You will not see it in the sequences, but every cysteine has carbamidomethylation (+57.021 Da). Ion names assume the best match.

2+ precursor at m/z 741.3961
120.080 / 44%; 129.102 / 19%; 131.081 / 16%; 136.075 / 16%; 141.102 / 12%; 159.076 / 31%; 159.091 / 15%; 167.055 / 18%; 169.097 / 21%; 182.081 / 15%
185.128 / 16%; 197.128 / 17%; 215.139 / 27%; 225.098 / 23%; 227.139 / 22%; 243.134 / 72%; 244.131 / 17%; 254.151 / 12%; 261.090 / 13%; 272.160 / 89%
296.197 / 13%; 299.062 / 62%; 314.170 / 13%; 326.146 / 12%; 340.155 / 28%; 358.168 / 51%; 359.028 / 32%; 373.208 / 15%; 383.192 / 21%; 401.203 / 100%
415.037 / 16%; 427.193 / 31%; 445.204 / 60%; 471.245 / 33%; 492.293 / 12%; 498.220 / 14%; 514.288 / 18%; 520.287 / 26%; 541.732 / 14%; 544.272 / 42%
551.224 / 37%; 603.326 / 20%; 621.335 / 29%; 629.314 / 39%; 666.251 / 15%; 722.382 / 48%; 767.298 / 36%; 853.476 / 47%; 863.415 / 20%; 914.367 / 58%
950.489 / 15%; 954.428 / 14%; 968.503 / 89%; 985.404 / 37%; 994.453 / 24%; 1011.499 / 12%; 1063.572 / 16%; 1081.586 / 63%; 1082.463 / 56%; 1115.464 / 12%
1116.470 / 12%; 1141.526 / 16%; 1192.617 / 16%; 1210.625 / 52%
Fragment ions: 358.168 = y(3) +HTT, 445.204 = y(4) +S, 544.272 = y(5) +V, 853.476 = y(8) +IPV, 968.503 = y(9) +D, 1081.586 = y(10) +I, 1210.625 = y(11) +E, 159.076 = b(2) +SA, 272.160 = b(3) +I, 401.203 = b(4) +E, 514.288 = b(5) +I, 629.314 = b(6) +D, 427.193 = y(4)-18, 722.382 = y(7)-18, 950.489 = y(9)-18, 1063.572 = y(10)-18, 1192.617 = y(11)-18, 254.151 = b(3)-18, 383.192 = b(4)-18, 131.081 = a(2), 373.208 = a(4), 185.128 = internal-AI, 197.128 = internal-PV, 215.139 = internal-IE-28, 225.098 = internal-SH, 243.134 = internal-IE, 296.197 = internal-PVV, 314.170 = internal-AIE, 326.146 = internal-SHT, 471.245 = internal-IEID, 520.287 = internal-PVVSH, 621.335 = internal-PVVSHT
What it could be:
1. SAIEIDIPVVSHTT, 99%
Mods: none; Elemental formula: C65H108N16O23; Share of listed intensity explained: 60%; Organism: Homo sapiens; Precursor neutral mass: 1480.778 Da

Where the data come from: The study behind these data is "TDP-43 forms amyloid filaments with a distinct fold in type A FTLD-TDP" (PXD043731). Sampled organism(s): Homo sapiens. Protease: chymotrypsin. Instrument: Orbitrap Eclipse, HCD.